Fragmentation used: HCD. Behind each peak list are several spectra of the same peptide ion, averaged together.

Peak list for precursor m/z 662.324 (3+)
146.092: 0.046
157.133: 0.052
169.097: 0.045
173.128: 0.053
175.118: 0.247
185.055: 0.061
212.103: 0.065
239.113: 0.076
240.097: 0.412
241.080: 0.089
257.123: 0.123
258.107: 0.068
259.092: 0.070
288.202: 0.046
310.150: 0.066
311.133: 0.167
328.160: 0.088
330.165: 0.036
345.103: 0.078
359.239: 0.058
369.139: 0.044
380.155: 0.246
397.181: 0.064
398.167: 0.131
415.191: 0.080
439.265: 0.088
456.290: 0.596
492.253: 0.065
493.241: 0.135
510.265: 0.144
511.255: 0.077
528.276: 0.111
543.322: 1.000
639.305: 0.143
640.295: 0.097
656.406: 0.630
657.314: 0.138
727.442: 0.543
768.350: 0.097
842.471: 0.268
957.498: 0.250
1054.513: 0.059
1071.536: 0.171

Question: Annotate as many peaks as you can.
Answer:
y5	543.322
y6	656.406
y4	456.290
y7	727.442
b2-NH3	240.097
y8	842.471
y9	957.498
y1	175.118
y10	1071.536
b3-NH3	311.133
b5-H2O	510.265
b6-H2O	639.305
b6	657.314
b4-NH3	398.167
b2	257.123
b5	528.276
b6-NH3	640.295
b7-H2O	768.350
int. EE-H2O	241.080
b3	328.160
y4-NH3	439.265
b4	415.191
int. NN(deam)D	345.103
b2-H2O	239.113
int. EE	259.092
int. EQ	258.107
b3-H2O	310.150
b4-H2O	397.181
y10-NH3	1054.513
y3	359.239
y2	288.202
int. PA	169.097
int. SLE	330.165

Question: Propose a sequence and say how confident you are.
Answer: QQASLEEQNN(deam)DALSPAIR
How sure: strong
Other candidates: QQASLEEQN(deam)NDALSPAIR [very weak]
These differ only in where the modification sits.

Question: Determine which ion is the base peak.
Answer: mz=543.322; ion=y5; description=the last 5 residues (SPAIR), charge 1+